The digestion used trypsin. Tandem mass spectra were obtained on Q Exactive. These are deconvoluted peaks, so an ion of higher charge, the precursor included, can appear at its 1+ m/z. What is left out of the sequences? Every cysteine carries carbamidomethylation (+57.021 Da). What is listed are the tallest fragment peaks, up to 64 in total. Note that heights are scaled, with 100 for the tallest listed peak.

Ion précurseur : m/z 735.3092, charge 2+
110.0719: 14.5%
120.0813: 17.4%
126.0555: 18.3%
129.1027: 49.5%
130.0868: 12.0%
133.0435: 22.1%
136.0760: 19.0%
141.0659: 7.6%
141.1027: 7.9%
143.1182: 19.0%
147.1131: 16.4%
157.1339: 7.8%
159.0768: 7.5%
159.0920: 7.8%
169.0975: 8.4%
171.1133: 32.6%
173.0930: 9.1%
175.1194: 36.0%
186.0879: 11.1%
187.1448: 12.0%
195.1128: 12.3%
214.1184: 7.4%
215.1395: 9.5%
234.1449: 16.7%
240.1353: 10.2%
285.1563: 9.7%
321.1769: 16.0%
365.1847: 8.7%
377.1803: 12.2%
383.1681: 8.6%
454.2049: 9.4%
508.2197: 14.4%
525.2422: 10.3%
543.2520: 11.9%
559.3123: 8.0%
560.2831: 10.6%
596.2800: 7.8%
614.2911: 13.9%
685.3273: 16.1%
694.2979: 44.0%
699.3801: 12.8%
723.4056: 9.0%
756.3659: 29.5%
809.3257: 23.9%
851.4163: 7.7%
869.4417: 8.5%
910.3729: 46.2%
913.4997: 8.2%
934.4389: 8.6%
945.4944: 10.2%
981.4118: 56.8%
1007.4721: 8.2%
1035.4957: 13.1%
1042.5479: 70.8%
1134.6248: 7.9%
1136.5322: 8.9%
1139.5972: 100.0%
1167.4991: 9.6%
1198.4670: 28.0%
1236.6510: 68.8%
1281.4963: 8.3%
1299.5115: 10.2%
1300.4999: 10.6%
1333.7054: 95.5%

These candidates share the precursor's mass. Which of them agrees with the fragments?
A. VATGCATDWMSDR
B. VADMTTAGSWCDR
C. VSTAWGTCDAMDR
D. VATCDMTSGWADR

Best fit: A
The b and y ion matches total 10 for A, 3 for B, 1 for C and 4 for D.

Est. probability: 99%
Peak labels: 133.0435 = imm(C(cam)) | 143.1182 = a2+ | 159.0920 = imm(W) | 171.1133 = b2+ | 175.1194 = y1+ | 377.1803 = y3+ | 508.2197 = y4+ | 694.2979 = y5+ | 809.3257 = y6+ | 910.3729 = y7+ | 981.4118 = y8+ | 1198.4670 = y10+ | 1281.4963 = y11-H2O+ | 1299.5115 = y11+